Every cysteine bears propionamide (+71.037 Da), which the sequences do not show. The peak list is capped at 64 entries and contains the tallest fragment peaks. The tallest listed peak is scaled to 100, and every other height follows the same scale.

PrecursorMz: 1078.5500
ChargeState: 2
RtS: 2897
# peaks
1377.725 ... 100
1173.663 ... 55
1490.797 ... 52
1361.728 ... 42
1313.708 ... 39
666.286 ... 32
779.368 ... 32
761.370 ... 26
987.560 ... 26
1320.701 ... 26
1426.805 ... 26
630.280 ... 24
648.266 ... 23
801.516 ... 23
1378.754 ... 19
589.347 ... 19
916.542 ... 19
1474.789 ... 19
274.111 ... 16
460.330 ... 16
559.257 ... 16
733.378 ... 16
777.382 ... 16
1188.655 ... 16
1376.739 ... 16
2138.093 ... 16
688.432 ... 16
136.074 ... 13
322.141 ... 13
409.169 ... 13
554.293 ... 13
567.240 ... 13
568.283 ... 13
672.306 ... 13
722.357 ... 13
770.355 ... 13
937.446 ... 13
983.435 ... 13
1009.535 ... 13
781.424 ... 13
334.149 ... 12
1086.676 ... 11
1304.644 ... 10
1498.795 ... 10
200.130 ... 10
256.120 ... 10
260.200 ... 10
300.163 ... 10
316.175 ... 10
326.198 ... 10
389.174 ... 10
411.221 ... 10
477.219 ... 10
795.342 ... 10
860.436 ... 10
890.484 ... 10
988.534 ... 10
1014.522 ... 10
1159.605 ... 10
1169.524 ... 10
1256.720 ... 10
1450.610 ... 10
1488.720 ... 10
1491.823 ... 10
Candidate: GYTSWAIGM[+15.9949]SVADLVESILK
P(correct): 99%
Also possible: none close
Mods: oxidation on M9 | Molecular formula: C97H154N22O31S | Monoisotopic mass: 2155.0871 Da | Error: -0.8 ppm | Bond coverage: 13 of 19 | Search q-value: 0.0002 | Precursor neutral mass: 2155.085 Da | Residues whose order the peaks leave open: G1-T3, S10-V11, E16-I18, L19-K20
Peak labels:
mz,ion
136.074,Imm-Y
260.200,y2
322.141,b3
409.169,b4
589.347,y5
648.266,b6-H2O
666.286,b6
688.432,y6
761.370,b7-H2O
779.368,b7
781.424,y15^2
801.516,y7
916.542,y8
983.435,b9
987.560,y9
1169.524,b11
1173.663,y11
1320.701,y12
1377.725,y13
1426.805,y14-CH4SO
1490.797,y14

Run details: The origin of the sample is Dicentrarchus labrax. The study tests how high pressure processing (600 MPa, 25 °C, 5 min) affects the quality and shelf life of European sea bass fillets stored at 2 °C, compared with unprocessed control fillets. Label-free SWATH-MS proteomics was run on pooled myofibrillar and sarcoplasmic protein extracts from control and processed fillets after short-term and long-term storage. The sample: run type: pooled QC. Protease: trypsin. The measurements were made on TripleTOF 5600.